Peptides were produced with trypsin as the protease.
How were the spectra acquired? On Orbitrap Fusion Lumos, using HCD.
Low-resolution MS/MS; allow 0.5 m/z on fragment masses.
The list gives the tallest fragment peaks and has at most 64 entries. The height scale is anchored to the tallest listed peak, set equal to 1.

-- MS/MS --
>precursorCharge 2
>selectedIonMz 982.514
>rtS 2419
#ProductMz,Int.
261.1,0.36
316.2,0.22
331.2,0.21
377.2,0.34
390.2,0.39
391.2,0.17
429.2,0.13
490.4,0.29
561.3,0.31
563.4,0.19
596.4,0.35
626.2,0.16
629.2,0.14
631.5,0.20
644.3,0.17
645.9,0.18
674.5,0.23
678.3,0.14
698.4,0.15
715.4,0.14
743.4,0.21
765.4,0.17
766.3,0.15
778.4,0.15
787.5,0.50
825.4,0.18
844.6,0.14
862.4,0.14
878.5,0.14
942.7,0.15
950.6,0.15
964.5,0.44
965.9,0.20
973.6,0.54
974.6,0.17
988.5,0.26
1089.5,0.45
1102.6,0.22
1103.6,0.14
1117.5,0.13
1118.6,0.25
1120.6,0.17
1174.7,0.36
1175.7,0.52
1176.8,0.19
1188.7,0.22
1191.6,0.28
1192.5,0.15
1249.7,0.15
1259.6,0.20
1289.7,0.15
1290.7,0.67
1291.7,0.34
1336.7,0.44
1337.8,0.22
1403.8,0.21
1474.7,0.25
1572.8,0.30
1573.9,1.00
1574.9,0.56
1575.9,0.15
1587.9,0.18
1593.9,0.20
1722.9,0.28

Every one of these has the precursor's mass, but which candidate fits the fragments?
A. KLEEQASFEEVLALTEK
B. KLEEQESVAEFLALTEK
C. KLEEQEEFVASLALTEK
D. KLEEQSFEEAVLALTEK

D
Looking at matched b and y ions, we get 16 for A, 16 for B, 14 for C and 21 for D.

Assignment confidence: 99%
Fragment assignments:
377.2  y3
490.4  y4
561.3  y5
596.4  b10(2+)
645.9  b11(2+)
674.5  y6
698.4  b6-NH3
715.4  b6
844.6  y8
862.4  b7
1102.6  y10
1103.6  y10 13C
1120.6  b9
1191.6  b10
1192.5  b10 13C
1249.7  y11
1290.7  b11
1291.7  b11 13C
1336.7  y12
1337.8  y12 13C
1403.8  b12
1474.7  b13
1587.9  b14
1593.9  y14
1722.9  y15